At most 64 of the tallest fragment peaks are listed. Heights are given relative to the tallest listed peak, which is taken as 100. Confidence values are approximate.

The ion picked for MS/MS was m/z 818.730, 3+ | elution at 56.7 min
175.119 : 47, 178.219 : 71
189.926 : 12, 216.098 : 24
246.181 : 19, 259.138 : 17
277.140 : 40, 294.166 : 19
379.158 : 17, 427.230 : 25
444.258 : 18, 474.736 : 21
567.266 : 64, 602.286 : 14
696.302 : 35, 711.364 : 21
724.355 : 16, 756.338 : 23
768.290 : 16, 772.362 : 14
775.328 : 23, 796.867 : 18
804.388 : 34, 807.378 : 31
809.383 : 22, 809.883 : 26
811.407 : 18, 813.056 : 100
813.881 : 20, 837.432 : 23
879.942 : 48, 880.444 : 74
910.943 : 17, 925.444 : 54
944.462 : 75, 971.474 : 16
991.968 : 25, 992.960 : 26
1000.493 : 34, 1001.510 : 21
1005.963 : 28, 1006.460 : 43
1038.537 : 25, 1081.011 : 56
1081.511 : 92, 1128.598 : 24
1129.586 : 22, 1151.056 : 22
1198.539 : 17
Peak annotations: 175.119: y1 +R | 444.258: y4 +PAT | 811.407: y7 +GFY | 925.444: y8 +N | 1038.537: y9 +I | 879.942: y14++ | 944.462: y15++ +E | 1081.011: y18++ +TGD | 294.166: b2 +HR | 567.266: b5 +TGD | 696.302: b6 +E | 809.383: b7 +I | 1005.963: b16++ | 259.138: y2-NH3 | 427.230: y4-NH3 | 992.960: y16-H2O++ | 277.140: b2-NH3 | 474.736: b8-NH3++ | 813.881: b13-NH3++ | 1081.511: b18-NH3++ | 813.056: p-NH3+++ | 880.444: y14++ isotope | 1006.460: b16++ isotope
Candidates:
- HRTGDEIRYQC[Carbamidomethyl]INGFYPATR, fairly high, 90%
PTMs: carbamidomethylation on C11
Formula: C106H160N34O32S
Measured neutral mass: 2453.168 Da
Residues whose order the peaks leave open: H1-R2, T3-D5, R8-C11, G14-Y16, P17-T19
Likely co-fragmented peptide: NTYEKYLGEEYVK/2 at m/z 818.40, with 216.098: b2 | 246.181: y2 | 724.355: y6 | 837.432: y7 | 1000.493: y8 | 1128.598: y9

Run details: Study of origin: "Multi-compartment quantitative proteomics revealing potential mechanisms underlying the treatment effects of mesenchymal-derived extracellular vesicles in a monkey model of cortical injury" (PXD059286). Material from Macaca mulatta was analysed. High Select depletion of abundant plasma proteins, detergent-cocktail extraction, precipitation and on-pellet trypsin digestion (SEPOD); nano-LC on 65 cm CSH C18 column, 180 min gradient, Orbitrap Fusion Lumos DDA, 240k MS1, HCD MS2 in Orbitrap. Protein digestion was performed with trypsin. Mass spectrometer Orbitrap Fusion Lumos, fragmentation HCD.